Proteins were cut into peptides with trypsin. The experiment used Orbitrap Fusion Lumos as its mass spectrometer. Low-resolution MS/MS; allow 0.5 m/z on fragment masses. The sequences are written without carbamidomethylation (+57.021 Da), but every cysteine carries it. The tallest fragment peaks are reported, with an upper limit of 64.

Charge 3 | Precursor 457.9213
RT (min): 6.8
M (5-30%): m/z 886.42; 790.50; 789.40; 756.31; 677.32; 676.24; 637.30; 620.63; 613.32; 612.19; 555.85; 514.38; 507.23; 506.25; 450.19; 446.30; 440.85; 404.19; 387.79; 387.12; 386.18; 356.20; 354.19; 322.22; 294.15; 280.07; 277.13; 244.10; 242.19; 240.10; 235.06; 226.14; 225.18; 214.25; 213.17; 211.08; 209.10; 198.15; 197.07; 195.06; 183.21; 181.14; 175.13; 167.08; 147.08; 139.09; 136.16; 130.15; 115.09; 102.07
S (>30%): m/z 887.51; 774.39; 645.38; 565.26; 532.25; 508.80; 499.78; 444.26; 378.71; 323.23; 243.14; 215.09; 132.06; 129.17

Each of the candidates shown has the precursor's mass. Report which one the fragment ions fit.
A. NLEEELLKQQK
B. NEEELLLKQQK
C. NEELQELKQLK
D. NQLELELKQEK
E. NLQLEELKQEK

D (NQLELELKQEK). Matched b and y fragment ions: 5 for A, 5 for B, 9 for C, 14 for D and 10 for E.

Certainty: confident
Peak labels: [(129.17, "y1-H2O"), (147.08, "y1"), (215.09, "a2"), (243.14, "b2"), (323.23, "y5 2+"), (356.20, "b3"), (386.18, "y3-H2O"), (387.79, "y6 2+"), (404.19, "y3"), (444.26, "y7 2+"), (508.80, "y8 2+"), (532.25, "y4"), (565.26, "y9 2+"), (645.38, "y5"), (774.39, "y6"), (887.51, "y7")]